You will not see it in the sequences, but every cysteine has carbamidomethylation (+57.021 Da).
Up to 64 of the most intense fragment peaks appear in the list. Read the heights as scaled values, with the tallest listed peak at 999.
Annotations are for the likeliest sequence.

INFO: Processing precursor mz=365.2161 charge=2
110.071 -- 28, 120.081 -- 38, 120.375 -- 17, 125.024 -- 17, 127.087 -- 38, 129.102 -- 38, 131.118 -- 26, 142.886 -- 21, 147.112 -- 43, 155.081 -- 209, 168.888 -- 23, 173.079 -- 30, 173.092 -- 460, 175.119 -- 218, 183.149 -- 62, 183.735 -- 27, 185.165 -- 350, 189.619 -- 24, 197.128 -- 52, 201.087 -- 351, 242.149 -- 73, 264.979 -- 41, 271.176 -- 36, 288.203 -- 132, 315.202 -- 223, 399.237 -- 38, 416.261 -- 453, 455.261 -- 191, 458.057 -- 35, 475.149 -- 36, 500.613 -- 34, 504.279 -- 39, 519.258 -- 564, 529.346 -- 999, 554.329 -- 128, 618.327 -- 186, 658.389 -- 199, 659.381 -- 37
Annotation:
y1 +R	175.119
y2 +I	288.203
y3 +Q	416.261
y4 +I	529.346
y5 +E	658.389
b2 +AE	201.087
y2-NH3	271.176
y3-NH3	399.237
a2	173.092
int IQ	242.149
Putative IDs:
  AEIQIR (confidence 0.80)
  AELQLR (confidence 0.20)
Leucine and isoleucine cannot be told apart here.
Precursor neutral mass: 728.418 Da

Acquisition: Source organism: Homo sapiens. Proteins were digested with trypsin. Fragmentation: HCD.